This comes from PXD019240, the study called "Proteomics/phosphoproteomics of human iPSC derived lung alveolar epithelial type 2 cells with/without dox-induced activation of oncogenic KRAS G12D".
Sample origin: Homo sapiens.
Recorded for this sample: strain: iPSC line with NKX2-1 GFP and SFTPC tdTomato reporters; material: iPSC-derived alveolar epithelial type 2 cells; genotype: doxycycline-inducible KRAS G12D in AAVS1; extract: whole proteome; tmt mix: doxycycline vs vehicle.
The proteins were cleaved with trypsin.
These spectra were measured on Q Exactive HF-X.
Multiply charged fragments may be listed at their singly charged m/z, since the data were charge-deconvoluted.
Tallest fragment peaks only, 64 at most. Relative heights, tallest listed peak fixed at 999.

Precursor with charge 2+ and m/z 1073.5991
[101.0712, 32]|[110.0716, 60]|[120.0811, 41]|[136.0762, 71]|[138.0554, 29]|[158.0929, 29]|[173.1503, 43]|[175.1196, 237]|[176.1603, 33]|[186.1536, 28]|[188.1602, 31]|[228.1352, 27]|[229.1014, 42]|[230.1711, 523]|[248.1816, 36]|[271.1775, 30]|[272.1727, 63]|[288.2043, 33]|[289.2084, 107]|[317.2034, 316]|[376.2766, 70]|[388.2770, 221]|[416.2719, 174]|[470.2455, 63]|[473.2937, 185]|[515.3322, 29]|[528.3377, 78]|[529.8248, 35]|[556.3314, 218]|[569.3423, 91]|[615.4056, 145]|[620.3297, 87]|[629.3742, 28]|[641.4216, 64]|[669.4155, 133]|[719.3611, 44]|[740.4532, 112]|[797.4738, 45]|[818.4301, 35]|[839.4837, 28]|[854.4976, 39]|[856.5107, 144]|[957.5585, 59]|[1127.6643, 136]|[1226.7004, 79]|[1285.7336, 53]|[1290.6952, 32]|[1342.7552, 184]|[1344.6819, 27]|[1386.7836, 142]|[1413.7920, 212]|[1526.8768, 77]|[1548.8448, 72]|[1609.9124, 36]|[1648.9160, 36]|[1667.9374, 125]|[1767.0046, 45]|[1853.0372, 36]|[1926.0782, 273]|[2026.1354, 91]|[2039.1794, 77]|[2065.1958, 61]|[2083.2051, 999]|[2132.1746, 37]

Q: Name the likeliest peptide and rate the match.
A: (tmt)-SVGM(ox)IAGGTGITPMLQVIR
Probability: 99%
Lower-ranked matches: n/a

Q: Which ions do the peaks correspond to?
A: 101.07 = imm Q, 158.09 = y1-NH3, 175.12 = y1, 230.17 = intact tag, 271.18 = y2-NH3, 288.20 = y2, 289.21 = a1, 317.20 = b1, 388.28 = a2, 416.27 = b2, 470.25 = internal PMLQ, 473.29 = b3, 515.33 = y4, 556.33 = b4-CH4SO, 620.33 = b4, 669.42 = b5-CH4SO, 740.45 = b6-CH4SO, 797.47 = b7-CH4SO, 839.48 = y7-NH3, 854.50 = b8-CH4SO, 856.51 = y7, 957.56 = y8, 1127.66 = y10, 1226.70 = b12-CH4SO, 1285.73 = y12, 1290.70 = b12, 1342.76 = y13, 1413.79 = y14, 1526.88 = y15, 1609.91 = y16-CH4SO

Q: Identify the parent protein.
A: NADH-cytochrome b5 reductase 3 (CYB5R3, P00387), residues 174 to 192.

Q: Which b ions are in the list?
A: b1, b2, b3, b4 and b12.

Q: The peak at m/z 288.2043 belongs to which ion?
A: The peak at m/z 288.2043 is y2: the last 2 residues (IR), charge 1+.